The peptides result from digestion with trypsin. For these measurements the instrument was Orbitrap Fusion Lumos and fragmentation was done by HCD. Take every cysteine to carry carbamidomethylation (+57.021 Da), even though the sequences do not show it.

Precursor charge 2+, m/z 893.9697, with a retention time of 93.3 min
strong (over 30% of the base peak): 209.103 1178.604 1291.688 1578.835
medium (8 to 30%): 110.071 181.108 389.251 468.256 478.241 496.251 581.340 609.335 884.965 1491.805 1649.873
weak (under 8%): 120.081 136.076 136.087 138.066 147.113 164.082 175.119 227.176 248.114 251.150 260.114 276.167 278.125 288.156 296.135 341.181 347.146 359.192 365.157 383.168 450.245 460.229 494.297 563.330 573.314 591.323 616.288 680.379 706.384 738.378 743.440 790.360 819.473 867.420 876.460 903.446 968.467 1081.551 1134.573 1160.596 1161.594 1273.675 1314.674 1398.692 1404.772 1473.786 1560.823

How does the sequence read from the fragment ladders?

Precursor at m/z 893.9697 and 2+, hence neutral mass 1785.925 Da.

y series, C-terminal residue first, counted from water plus a proton (19.018):
y1 175.119: +156.101 = R
y2 276.167: +101.048 = T
y3 389.251: +113.084 = L/I
y ion 738.378: +349.127 = perhaps W + Y (order unknown)
y ion 867.420: +129.042 = E
y ion 968.467: +101.047 = T
y ion 1081.551: +113.084 = L/I
y ion 1178.604: +97.053 = P
y ion 1291.688: +113.084 = L/I
y ion 1404.772: +113.084 = L/I
y ion 1491.805: +87.033 = S
y ion 1578.835: +87.030 = S
y ion 1649.873: +71.038 = A
Intact peptide (MH+) less the final y ion: 137.06 = H

Here is the b series, read from the N-terminus and starting from a proton (1.007):
b2 209.103: +208.096 = perhaps A + H (order unknown)
b3 296.135: +87.032 = S
b4 383.168: +87.033 = S
b5 496.251: +113.083 = L/I
b6 609.335: +113.084 = L/I
b7 706.384: +97.049 = P
b8 819.473: +113.089 = L/I
b ion 1398.692: +579.219 = an unread stretch
Beyond the last b ion, up to the whole peptide (MH+, less water): 370.23 = an unread stretch

Combined: HASSLLPLTE(349.127 Da)LTR. These steps give only the mass of each gap. Any L could be I.

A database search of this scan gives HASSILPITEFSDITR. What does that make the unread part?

The gap of 349.127 is FSD, calculated 349.127.
Calculated mass 1785.926 Da; observed 1785.925 Da.

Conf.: near certain, 99%
Ions assigned: 175.12 y1 +R, 276.17 y2 +T, 389.25 y3 +I, 738.38 y6 +FSD, 867.42 y7 +E, 968.47 y8 +T, 1081.55 y9 +I, 1178.60 y10 +P, 1291.69 y11 +L, 1404.77 y12 +I, 1491.81 y13 +S, 1578.84 y14 +S, 1649.87 y15 +A, 209.10 b2 +HA, 296.14 b3 +S, 383.17 b4 +S, 496.25 b5 +I, 609.34 b6 +L, 706.38 b7 +P, 819.47 b8 +I, 1398.69 b13, 1160.60 y10-H2O, 1273.68 y11-H2O, 1473.79 y13-H2O, 1560.82 y14-H2O, 278.13 b3-H2O, 365.16 b4-H2O, 478.24 b5-H2O, 591.32 b6-H2O, 181.11 a2, 468.26 a5, 581.34 a6, 884.97 precursor-H2O^2, 227.18 int. IL, 288.16 int. SSI, 359.19 int. ASSI, 110.07 imm(H), 120.08 imm(F), 1161.59 y10-H2O+i